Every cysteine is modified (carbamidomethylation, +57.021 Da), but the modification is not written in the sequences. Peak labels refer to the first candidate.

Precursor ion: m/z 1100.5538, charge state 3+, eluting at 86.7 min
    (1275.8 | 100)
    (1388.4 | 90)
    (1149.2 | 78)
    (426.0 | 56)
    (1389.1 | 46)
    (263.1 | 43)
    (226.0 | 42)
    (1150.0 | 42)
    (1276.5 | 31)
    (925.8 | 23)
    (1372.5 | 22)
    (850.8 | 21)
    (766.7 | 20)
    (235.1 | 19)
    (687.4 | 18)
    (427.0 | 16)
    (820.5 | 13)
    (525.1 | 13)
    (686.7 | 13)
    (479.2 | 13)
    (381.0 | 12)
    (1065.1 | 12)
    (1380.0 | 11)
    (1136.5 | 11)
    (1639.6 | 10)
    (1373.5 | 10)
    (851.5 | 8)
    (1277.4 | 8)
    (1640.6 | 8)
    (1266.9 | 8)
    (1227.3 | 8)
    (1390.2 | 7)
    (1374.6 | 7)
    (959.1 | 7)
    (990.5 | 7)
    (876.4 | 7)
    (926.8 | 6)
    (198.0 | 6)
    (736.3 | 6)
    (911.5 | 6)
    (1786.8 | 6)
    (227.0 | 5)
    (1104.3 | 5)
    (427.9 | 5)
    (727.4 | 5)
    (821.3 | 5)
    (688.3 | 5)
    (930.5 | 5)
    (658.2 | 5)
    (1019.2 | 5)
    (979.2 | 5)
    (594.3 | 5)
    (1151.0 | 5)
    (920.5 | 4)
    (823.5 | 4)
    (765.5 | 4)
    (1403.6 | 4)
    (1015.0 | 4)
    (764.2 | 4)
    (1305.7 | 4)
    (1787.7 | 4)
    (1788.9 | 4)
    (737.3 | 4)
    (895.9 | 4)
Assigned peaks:
381.0: y7++
1372.5: y13
686.7: y13++
736.3: y14++ +V
1639.6: y16 +PA
820.5: y16++
1786.8: y17 +F
979.2: y19++ +GI
1065.1: y21++ +TA
1149.2: y23++ +PA
766.7: y23+++
1227.3: y25++ +GV
1275.8: y26++ +P
850.8: y26+++
1388.4: y28++ +PQ
925.8: y28+++
263.1: b2 +DF
426.0: b3 +Y
525.1: b4 +V
235.1: a2
594.3: a5
876.4: a8
427.0: b3 13C
1373.5: y13 13C
1640.6: y16 13C
1787.7: y17 13C
Possible peptides:
- DFYVPQPGVPATAGIFPAVPQGTNNGRGENTK, probability 90%
Molecular formula: C147H223N41O46
Theoretical neutral mass: 3298.6371 Da
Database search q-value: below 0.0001
Species: Filifactor alocis
Stretches of unproven order: D1-F2, P5-Q6, G8-V9, P10-A11, T12-A13, G14-I15, P17-A18, P20-N25, G26-K32

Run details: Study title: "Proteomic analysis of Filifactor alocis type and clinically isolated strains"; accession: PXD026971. Derived from Filifactor alocis. enzyme=trypsin. Recorded with HCD fragmentation (instrument: Orbitrap Fusion). Low-resolution MS/MS; allow 0.5 m/z on fragment masses.